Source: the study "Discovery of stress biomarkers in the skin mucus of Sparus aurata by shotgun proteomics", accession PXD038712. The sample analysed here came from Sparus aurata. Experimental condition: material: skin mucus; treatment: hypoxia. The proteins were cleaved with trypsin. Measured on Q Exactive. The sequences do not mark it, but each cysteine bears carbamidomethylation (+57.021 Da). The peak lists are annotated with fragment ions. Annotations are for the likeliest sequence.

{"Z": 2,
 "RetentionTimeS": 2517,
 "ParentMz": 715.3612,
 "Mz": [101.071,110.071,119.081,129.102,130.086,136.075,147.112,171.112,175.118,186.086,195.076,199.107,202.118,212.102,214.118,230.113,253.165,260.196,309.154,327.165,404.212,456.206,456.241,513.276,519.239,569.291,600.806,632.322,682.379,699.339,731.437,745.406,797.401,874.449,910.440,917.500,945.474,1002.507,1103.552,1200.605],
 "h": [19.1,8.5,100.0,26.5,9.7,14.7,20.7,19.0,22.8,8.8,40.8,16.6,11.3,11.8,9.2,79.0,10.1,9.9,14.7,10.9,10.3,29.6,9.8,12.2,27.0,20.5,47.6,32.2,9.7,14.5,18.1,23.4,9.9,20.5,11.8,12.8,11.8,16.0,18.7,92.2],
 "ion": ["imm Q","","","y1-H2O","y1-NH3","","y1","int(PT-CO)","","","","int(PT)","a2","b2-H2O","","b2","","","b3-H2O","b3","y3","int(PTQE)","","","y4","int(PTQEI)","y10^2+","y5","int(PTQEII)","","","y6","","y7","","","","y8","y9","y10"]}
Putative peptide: TQPTQEIIDQEK
Estimated probability: 0.99
PTMs: none; Error: -1.3 ppm; Matched intensity: 64%; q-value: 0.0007; From protein: Thymosin beta (tmsb1, A0A671W855); Measured neutral mass: 1428.708 Da; Peptide ends: one end was not made by the enzyme; Order taken from the database: T1-Q2, Q10-E11